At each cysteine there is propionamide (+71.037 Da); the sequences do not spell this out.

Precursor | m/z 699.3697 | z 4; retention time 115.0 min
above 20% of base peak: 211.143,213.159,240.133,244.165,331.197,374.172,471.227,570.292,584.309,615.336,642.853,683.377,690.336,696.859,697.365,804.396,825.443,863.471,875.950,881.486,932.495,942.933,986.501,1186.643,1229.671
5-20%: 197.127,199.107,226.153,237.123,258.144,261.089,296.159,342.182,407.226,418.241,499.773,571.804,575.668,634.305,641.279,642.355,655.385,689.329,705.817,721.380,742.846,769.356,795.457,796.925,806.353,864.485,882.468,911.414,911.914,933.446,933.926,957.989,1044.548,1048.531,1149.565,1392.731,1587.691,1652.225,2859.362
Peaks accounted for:
197.127: b2
199.107: int. PT
211.143: int. PI
226.153: y2-18
240.133: int. GSI-18
244.165: y2
258.144: int. GSI
261.089: int. ME
342.182: int. PIM
374.172: int. IME
407.226: y3
471.227: int. PIME
570.292: b5
584.309: y15^3
615.336: y10^2
655.385: a6
683.377: b6
690.336: y5-17
696.859: y11^2
697.365: y11^2 iso1
796.925: y13^2
804.396: y6
825.443: y14^2
863.471: b8-18
875.950: y15^2
881.486: b8
932.495: y7
1044.548: b9
1229.671: y10
1392.731: y11
Match: VPIMELPTYTGSIYPTVKPYHYPK (confidence 0.99)
Elemental formula: C134H200N28O35S
Error: +1.6 ppm
Share of listed intensity explained: 67%
Protein: A-type potassium channel modulatory protein DPP6 (DPP6, P42658)
Location: 323-346
Measured neutral mass: 2793.450 Da
Residues the ladder does not order: V1-P2, I3-E5, P7-T8, S12-I13, P15-V17, P19-H21, P23-K24

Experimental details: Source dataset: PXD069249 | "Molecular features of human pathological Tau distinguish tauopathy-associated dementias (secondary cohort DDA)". The sample derives from Homo sapiens. Conditions of this sample: material: brain tissue, Brodmann area 39; extract: sarkosyl-insoluble fraction; clinical group: corticobasal degeneration. Proteins were digested with trypsin. Data were collected with HCD fragmentation on Q Exactive HF.